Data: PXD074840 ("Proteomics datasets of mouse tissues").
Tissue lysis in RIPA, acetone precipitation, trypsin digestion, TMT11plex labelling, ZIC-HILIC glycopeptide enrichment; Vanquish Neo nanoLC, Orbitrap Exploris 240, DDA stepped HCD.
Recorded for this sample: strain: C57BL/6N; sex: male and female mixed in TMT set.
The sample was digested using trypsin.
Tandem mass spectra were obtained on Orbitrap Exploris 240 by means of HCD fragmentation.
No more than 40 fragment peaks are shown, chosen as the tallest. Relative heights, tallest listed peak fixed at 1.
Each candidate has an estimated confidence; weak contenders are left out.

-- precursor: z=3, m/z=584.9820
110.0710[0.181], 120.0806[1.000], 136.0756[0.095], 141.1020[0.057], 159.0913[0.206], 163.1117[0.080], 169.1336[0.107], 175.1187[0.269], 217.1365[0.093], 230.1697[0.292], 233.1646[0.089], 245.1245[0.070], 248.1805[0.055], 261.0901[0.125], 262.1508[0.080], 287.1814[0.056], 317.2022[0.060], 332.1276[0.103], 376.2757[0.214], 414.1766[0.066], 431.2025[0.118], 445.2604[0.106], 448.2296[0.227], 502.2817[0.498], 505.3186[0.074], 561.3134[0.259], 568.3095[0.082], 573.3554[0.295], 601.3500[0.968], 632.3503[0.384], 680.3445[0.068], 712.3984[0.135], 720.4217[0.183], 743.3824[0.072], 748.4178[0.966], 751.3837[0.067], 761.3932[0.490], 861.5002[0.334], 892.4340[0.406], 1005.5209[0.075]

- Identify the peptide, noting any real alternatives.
  (tmt)-SQGVFLMEAIWSR [99%]

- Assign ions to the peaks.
  175.1187 -> y1 +R, 262.1508 -> y2 +S, 448.2296 -> y3 +W, 561.3134 -> y4 +I, 632.3503 -> y5 +A, 761.3932 -> y6 +E, 892.4340 -> y7 +M, 1005.5209 -> y8 +L, 317.2022 -> b1 +(tmt)-S, 445.2604 -> b2 +Q, 502.2817 -> b3 +G, 601.3500 -> b4 +V, 748.4178 -> b5 +F, 861.5002 -> b6 +L, 245.1245 -> y2-NH3, 431.2025 -> y3-NH3, 743.3824 -> y6-H2O, 573.3554 -> a4, 720.4217 -> a5, 261.0901 -> internal ME, 332.1276 -> internal MEA, 120.0806 -> imm. F, 159.0913 -> imm. W, 230.1697 -> cleaved tag

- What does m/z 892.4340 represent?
  The peak at m/z 892.4340 comes from y7, that is, the last 7 residues (MEAIWSR), charge 1+.

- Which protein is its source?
  Trans-1,2-dihydrobenzene-1,2-diol dehydrogenase (Dhdh, Q9DBB8), residues 115 to 127 (shared; other genes: 1).

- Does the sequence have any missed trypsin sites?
  Zero.